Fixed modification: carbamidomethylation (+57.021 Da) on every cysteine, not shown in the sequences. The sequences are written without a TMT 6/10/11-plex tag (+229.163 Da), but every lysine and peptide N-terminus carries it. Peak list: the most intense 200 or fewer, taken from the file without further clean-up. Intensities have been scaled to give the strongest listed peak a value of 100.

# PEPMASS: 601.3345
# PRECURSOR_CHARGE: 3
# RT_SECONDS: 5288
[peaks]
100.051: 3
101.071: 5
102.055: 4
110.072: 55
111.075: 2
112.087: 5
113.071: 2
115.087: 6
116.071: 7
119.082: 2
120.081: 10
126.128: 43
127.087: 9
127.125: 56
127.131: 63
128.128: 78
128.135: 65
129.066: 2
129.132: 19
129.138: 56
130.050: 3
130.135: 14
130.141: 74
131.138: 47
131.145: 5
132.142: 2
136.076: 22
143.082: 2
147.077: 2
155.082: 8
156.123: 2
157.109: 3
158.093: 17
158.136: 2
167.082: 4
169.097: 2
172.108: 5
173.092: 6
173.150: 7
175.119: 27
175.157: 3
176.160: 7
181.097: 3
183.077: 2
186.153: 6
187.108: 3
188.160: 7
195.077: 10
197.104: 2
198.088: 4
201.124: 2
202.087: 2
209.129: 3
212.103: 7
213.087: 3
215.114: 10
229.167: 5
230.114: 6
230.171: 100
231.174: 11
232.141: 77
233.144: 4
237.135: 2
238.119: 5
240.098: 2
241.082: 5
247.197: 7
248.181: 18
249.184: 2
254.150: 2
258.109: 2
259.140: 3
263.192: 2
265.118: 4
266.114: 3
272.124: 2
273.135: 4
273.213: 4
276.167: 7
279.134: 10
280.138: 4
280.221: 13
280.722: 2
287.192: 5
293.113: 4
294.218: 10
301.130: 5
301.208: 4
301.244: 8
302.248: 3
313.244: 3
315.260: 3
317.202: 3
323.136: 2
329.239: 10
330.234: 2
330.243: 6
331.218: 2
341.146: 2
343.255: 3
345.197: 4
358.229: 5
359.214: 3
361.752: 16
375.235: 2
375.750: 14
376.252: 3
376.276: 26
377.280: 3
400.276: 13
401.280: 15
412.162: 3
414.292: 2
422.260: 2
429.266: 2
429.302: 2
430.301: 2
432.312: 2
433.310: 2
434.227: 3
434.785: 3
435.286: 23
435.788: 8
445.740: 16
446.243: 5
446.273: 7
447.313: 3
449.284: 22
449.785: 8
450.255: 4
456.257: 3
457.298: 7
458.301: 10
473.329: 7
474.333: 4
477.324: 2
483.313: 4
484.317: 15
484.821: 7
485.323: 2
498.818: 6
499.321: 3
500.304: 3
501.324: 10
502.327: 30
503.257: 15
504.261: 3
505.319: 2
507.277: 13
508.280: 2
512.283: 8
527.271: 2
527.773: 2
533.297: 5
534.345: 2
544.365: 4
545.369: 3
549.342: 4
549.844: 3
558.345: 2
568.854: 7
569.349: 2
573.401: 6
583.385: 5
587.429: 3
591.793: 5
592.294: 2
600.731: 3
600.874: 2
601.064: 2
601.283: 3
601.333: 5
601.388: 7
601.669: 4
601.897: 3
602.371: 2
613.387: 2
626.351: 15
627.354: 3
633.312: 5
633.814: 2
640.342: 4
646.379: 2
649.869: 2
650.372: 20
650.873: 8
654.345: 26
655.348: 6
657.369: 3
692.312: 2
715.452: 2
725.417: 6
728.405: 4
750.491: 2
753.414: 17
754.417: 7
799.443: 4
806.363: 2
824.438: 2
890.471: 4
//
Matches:
1. KYFVTSDVGDGR: 0.99
PTMs: only the fixed ones; Bond coverage: 8 of 11; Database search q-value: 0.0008; Residues the ladder does not order: S6-D7, V8-D10
Marked peaks: imm(R-NH3) at 112.087, imm(F) at 120.081, reporter ion at 126.128, reporter ion at 127.125, reporter ion at 127.131, reporter ion at 128.128, reporter ion at 128.135, reporter ion at 129.132, reporter ion at 129.138, reporter ion at 130.135, reporter ion at 130.141, reporter ion at 131.138, reporter ion at 131.145, reporter ion 13C at 132.142, imm(Y) at 136.076, y1-H2O at 157.109, y1-NH3 at 158.093, y1 at 175.119, y2-NH3 at 215.114, intact tag at 230.171, intact tag 13C at 231.174, y2 at 232.141, y2 13C at 233.144, int. DVG at 272.124, b1^2 at 294.218, y6-NH3^2 at 301.130, b2^2 at 375.750, b2^2 13C at 376.252, b3^2 at 449.284, b3^2 13C at 449.785, b4^2 at 498.818, b4^2 13C at 499.321, y5 at 503.257, y5 13C at 504.261, b5^2 at 549.342, b5^2 13C at 549.844, b1 at 587.429, p^3 at 601.333, p^3 13C at 601.669, b7^2 at 650.372, b7^2 13C at 650.873, b2 at 750.491, y8 at 806.363

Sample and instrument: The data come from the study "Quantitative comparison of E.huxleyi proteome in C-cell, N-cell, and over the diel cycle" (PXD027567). The sample comes from Emiliania huxleyi. Protease: trypsin. Run on Q Exactive HF, fragmented with HCD.